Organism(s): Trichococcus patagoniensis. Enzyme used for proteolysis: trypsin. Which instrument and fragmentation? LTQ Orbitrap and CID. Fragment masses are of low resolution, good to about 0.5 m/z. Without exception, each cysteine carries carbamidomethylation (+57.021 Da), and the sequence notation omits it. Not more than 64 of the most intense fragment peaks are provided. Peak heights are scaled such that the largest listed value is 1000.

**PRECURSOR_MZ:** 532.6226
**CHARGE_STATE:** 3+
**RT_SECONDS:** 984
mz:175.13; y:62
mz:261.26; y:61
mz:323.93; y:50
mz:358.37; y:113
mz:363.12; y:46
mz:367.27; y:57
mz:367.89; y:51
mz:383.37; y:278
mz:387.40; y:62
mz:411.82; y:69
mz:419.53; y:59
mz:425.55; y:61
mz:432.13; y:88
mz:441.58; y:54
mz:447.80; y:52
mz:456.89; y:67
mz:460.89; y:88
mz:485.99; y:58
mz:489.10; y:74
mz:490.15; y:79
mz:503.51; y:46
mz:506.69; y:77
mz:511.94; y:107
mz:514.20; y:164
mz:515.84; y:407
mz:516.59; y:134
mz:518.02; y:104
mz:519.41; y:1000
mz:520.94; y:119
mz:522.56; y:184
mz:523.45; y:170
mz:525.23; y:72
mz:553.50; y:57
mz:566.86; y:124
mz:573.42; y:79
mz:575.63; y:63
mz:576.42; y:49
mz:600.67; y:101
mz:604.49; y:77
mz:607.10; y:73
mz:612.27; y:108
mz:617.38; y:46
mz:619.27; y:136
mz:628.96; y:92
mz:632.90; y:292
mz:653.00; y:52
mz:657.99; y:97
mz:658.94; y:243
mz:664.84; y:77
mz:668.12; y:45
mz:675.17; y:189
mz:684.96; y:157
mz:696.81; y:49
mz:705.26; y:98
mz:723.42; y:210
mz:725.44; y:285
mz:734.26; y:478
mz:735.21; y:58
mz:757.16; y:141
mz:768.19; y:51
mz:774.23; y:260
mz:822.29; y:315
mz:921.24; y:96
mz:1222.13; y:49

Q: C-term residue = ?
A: Lysine, symbol K.

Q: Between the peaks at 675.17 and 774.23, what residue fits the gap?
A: They sit 99.06 apart, and that matches valine (V) (residue mass 99.07).

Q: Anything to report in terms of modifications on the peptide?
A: No reportable modification.

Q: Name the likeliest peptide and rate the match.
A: KVYQGVVVSDKMDK (firm)

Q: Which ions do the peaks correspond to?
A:
m/z 520.94: y4
m/z 723.42: y6 +SD
m/z 822.29: y7 +V
m/z 411.82: y7^2+
m/z 921.24: y8 +V
m/z 460.89: y8^2+
m/z 684.96: y12^2+
m/z 734.26: y13^2+ +V
m/z 519.41: b4
m/z 675.17: b6 +GV
m/z 774.23: b7 +V
m/z 619.27: y5-NH3
m/z 705.26: y6-H2O
m/z 658.94: b12-H2O^2+
m/z 363.12: a3
m/z 725.44: b13^2+ or y13-H2O^2+

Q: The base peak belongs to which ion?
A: The signal at m/z 519.41 corresponds to b4, namely the first 4 residues (KVYQ), charge 1+.

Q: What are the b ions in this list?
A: b4, b6 and b7.